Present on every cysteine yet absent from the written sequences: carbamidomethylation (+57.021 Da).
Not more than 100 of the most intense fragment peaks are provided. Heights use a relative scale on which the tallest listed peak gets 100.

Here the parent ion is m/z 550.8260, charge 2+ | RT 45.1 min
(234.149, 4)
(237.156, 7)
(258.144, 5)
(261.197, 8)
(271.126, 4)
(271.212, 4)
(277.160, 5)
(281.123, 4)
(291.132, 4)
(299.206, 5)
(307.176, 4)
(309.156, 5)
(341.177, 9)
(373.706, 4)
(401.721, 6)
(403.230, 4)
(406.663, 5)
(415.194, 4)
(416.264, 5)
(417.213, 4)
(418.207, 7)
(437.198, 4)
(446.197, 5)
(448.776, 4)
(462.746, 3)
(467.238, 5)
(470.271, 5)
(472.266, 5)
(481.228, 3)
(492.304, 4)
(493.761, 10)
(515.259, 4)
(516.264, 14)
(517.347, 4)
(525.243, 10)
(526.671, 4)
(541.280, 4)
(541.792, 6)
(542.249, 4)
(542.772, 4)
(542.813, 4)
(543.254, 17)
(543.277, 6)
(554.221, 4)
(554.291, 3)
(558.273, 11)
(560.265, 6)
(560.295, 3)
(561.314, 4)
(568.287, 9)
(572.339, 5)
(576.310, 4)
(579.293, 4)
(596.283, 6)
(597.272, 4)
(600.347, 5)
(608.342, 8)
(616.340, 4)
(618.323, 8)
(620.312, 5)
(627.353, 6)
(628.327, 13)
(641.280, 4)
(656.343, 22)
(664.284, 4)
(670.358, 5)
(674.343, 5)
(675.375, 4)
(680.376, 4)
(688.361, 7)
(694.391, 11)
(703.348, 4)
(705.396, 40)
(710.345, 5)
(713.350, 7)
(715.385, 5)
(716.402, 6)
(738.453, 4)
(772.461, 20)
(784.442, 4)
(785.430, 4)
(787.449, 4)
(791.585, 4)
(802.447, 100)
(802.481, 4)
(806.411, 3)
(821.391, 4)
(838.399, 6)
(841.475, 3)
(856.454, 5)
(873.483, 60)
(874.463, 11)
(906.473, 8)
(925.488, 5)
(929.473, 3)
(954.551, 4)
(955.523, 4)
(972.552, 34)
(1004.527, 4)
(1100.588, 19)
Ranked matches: {"KVAPPNSFLK": "99%"}
Modified residues: none
Monoisotopic mass: 1099.6390 Da
Error: -1.4 ppm
Explained intensity: 43%
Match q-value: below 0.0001
From protein: CBP3-like protein (cbp3, Q9USK6)
Location: 69-78
Precursor neutral mass: 1099.637 Da
Residues whose order the peaks leave open: N6-S7, F8-L9
Fragment annotation:
271.21	a3
299.21	b3
309.16	internal-PPN
401.72	y7^2+
543.25	internal-PPNSF
608.34	y5
656.34	internal-PPNSFL
688.36	y6-NH3
694.39	b7
705.40	y6
784.44	y7-H2O
785.43	y7-NH3
802.45	y7
856.45	y8-NH3
873.48	y8
954.55	b9
955.52	y9-NH3
972.55	y9

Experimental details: Sample source (organism): Schizosaccharomyces pombe 927. Experimental condition: material: mitochondria; extract: anti-cMyc immunoprecipitate. The proteins had been digested by trypsin. Mass spectrometer used: timsTOF Pro.